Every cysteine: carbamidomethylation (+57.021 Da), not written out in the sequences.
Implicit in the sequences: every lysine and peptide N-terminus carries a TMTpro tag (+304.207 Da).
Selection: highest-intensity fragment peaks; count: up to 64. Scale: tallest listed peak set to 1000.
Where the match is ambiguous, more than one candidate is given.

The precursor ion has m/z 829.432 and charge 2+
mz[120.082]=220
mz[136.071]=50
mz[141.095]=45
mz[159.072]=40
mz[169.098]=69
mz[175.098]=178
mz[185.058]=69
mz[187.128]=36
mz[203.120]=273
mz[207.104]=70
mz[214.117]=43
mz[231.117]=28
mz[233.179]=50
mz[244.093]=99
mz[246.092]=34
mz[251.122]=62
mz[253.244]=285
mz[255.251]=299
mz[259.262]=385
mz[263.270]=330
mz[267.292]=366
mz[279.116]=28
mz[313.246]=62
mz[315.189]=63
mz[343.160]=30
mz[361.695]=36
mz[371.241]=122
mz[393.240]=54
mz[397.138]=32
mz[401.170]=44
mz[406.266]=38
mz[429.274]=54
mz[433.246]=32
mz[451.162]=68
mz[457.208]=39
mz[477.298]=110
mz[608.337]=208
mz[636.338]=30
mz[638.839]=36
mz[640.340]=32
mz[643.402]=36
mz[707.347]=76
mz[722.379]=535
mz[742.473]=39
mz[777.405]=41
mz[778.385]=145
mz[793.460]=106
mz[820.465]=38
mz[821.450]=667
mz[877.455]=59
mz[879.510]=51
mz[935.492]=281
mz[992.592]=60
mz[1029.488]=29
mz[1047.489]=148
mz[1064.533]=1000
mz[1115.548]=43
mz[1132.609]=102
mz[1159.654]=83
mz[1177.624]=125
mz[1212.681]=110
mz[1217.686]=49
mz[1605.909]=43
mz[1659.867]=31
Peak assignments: 406.266 -> b1, 477.298 -> b2, 608.337 -> b3, 722.379 -> b4, 821.450 -> b5, 935.492 -> b6, 1064.533 -> b7, 1177.624 -> b8, 793.460 -> a5, 343.160 -> int(VNE), 120.082 -> F immonium
Sequence: TAMNVNEIFMAI (prob. 0.99)
Monoisotopic mass: 1656.8540 Da
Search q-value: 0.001
From protein: small monomeric GTPase (Rab5c, G3HLW5)
Species: Cricetulus griseus
Termini: one end was not made by the enzyme

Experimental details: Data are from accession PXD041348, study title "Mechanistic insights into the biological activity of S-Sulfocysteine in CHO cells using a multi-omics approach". The sample analysed here came from Cricetulus griseus. Conditions of this sample: run type: fraction series; strain: CHO-K1 GS; material: cells; extract: tryptic peptides, high pH reversed-phase fraction; fraction: fraction 3. Protein digestion was performed with trypsin. MS instrument: timsTOF Pro.